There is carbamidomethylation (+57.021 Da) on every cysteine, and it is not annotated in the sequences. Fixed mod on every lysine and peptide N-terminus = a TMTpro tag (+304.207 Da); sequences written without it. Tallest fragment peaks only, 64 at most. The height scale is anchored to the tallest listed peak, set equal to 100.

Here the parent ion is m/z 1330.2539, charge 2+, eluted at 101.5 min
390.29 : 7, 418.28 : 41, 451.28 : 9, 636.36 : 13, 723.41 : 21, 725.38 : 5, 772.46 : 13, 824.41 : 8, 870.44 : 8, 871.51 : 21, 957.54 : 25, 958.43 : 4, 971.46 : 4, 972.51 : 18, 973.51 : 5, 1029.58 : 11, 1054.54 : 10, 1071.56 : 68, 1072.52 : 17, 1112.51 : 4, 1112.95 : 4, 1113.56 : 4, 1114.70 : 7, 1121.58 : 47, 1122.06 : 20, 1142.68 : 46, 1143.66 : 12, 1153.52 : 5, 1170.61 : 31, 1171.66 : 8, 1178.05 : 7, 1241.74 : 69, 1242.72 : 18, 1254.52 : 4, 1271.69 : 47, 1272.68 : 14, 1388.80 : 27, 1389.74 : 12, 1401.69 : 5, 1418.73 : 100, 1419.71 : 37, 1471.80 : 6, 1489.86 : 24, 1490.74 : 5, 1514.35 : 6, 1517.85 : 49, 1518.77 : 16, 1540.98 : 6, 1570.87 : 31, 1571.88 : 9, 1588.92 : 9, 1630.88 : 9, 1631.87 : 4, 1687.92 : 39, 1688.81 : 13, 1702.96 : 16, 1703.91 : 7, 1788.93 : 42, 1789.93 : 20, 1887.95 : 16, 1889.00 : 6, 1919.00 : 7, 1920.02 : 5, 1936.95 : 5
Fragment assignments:
m/z 390.29: a1
m/z 418.28: b1
m/z 451.28: y1
m/z 636.36: y3
m/z 723.41: y4
m/z 772.46: b4
m/z 870.44: y5
m/z 871.51: b5
m/z 957.54: y6
m/z 958.43: y6 13C
m/z 972.51: b6
m/z 973.51: b6 13C
m/z 1029.58: b7
m/z 1054.54: y7-NH3
m/z 1071.56: y7
m/z 1072.52: y7 13C
m/z 1112.51: y18-H2O(2+)
m/z 1114.70: a8
m/z 1121.58: y18(2+)
m/z 1142.68: b8
m/z 1143.66: b8 13C
m/z 1153.52: y8-NH3
m/z 1170.61: y8
m/z 1171.66: y8 13C
m/z 1241.74: b9
m/z 1242.72: b9 13C
m/z 1254.52: y9-NH3
m/z 1271.69: y9
m/z 1272.68: y9 13C
m/z 1388.80: b10
m/z 1389.74: b10 13C
m/z 1401.69: y10-NH3
m/z 1418.73: y10
m/z 1419.71: y10 13C
m/z 1471.80: b11-H2O
m/z 1489.86: b11
m/z 1490.74: b11 13C
m/z 1517.85: y11
m/z 1518.77: y11 13C
m/z 1570.87: b12-H2O
m/z 1588.92: b12
m/z 1630.88: y12
m/z 1631.87: y12 13C
m/z 1687.92: y13
m/z 1688.81: y13 13C
m/z 1702.96: b13
m/z 1703.91: b13 13C
m/z 1788.93: y14
m/z 1887.95: y15
m/z 1889.00: y15 13C
m/z 1919.00: b15-H2O
m/z 1936.95: b15
Peptide matches:
1. IPQEVTGLVFTVNSFSGQK: 0.99
Mods: only the fixed ones | Chemical formula: C109[13C]14H197N25[15N]4O35 | Calculated mass: 2658.4878 Da | Matched intensity: 92% | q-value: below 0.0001 | Source protein: Tellurium resistance protein TerD (KY5_1814, A0A291Q5E9) | Location: 325-343 | Order not fixed by the main ion series: P2-E4, G17-Q18

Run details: The sample under study is from Streptomyces formicae. Recorded for this sample: material: whole-cell biomass; medium: SFM agar; time: 5 days growth. The proteins underwent trypsin digestion. MS/MS on Orbitrap Eclipse, fragmentation by CID. The fragment scans are low resolution (about ±0.5 m/z).